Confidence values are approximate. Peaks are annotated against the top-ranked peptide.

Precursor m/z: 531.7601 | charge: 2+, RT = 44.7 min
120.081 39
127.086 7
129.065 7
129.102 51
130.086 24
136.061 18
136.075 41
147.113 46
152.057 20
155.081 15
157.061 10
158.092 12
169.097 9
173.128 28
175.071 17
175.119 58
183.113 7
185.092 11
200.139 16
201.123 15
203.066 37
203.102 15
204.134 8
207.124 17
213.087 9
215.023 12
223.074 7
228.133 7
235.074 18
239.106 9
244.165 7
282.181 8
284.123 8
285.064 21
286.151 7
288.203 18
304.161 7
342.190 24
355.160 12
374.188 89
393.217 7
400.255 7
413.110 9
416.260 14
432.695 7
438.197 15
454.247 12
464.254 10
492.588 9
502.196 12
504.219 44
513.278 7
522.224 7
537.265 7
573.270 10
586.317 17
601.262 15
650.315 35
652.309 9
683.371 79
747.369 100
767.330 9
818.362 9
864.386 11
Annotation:
  129.102 y1-H2O
  130.086 y1-NH3
  147.113 y1
  175.071 a2
  203.066 b2
  284.123 int PGE
  342.190 y7-CH4SO++
  355.160 int PGEA
  374.188 y7++
  393.217 y3
  400.255 y4-CH4SO
  464.254 y4
  502.196 int PGEAM(ox)
  586.317 y6-CH4SO
  601.262 int PGEAM(ox)V
  650.315 y6
  683.371 y7-CH4SO
  747.369 y7
Proposed sequence: SDIPGEAM(ox)VK [0.99]
Modified residues: oxidation on M8
Molecular formula: C44H75N11O17S
Calculated monoisotopic mass: 1061.5063 Da
Mass error: -0.6 ppm
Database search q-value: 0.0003
Source protein: Casein kinase II subunit beta (CSNK2B, P67870)
Location: 125-134
Organism: Homo sapiens
Measured neutral mass: 1061.506 Da
Order not fixed by the main ion series: S1-D2, G5-E6, M8-V9

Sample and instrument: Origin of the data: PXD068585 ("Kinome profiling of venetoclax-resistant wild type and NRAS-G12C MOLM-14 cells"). The sample was obtained from Homo sapiens. Sample conditions: strain: MOLM-14; material: cells; genotype: NRAS G12C; extract: multiplexed kinase inhibitor bead enrichment. The proteins underwent trypsin digestion. Run on Q Exactive HF, fragmented with HCD.